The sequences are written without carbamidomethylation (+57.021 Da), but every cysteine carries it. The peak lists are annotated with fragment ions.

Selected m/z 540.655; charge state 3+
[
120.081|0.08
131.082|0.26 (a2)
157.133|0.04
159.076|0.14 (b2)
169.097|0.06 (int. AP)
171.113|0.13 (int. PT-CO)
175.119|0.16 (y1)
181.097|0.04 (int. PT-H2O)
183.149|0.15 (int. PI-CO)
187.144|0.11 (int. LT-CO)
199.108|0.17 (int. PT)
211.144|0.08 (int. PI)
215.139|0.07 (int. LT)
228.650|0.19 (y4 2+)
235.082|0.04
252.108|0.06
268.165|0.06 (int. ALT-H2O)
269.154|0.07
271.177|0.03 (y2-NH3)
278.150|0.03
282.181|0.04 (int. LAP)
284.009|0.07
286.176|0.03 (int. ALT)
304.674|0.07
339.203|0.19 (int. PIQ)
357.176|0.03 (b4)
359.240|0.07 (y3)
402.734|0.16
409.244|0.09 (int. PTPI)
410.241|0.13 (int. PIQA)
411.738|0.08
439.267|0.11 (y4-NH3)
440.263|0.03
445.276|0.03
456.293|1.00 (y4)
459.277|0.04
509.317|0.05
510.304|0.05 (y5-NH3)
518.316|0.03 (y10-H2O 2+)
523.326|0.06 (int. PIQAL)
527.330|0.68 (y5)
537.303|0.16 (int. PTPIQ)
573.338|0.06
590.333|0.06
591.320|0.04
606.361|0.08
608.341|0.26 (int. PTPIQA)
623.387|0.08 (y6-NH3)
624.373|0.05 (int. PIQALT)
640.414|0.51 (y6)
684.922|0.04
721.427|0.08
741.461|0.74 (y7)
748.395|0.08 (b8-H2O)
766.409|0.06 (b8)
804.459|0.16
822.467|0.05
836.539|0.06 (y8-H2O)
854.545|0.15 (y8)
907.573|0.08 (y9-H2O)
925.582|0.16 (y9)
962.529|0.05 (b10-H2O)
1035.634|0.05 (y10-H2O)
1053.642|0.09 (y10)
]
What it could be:
1. SAPTPIQALTLAPAIR, probability 99%
Share of listed intensity explained: 83%
Bond coverage: 11 of 15
Source protein: ATP-dependent RNA helicase DDX24 (DDX24, Q9GZR7)

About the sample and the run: The sample originates from Homo sapiens. The spectra were recorded with HCD fragmentation.